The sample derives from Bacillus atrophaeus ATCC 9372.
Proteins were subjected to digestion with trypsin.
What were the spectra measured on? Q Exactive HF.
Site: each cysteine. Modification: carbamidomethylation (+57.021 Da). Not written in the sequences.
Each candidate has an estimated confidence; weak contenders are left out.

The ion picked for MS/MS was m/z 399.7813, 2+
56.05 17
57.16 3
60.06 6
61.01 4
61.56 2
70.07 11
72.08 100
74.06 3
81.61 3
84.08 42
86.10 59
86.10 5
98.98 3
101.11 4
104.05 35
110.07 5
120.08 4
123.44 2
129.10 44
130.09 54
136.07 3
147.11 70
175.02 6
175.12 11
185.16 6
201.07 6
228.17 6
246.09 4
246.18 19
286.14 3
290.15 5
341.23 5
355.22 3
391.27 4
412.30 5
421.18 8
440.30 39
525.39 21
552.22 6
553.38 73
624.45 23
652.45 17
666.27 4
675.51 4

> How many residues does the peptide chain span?
7 residues in total.

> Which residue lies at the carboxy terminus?
The residue is lysine (K).

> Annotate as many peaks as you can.
m/z 147.11: y1
m/z 246.18: y2
m/z 341.23: b3
m/z 440.30: b4
m/z 553.38: b5
m/z 652.45: b6
m/z 129.10: y1-H2O
m/z 130.09: y1-NH3
m/z 228.17: y2-H2O
m/z 412.30: a4
m/z 525.39: a5
m/z 624.45: a6
m/z 391.27: precursor-NH3²⁺
m/z 72.08: immonium V
m/z 84.08: immonium K-NH3
m/z 86.10: immonium L/I
m/z 101.11: immonium K

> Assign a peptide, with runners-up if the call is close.
RLAVLVK
Match confidence: 95%

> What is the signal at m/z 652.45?
m/z 652.45, ion b6, the first 6 residues (RLAVLV), charge 1+.

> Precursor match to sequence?
m/z (calc) = 399.7816; error = -0.8 ppm.

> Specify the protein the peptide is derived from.
Glycine--tRNA ligase beta subunit (glyS, A0ABM5LYU8), residues 53 to 59.

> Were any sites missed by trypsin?
Yes: after R1 (1 in all).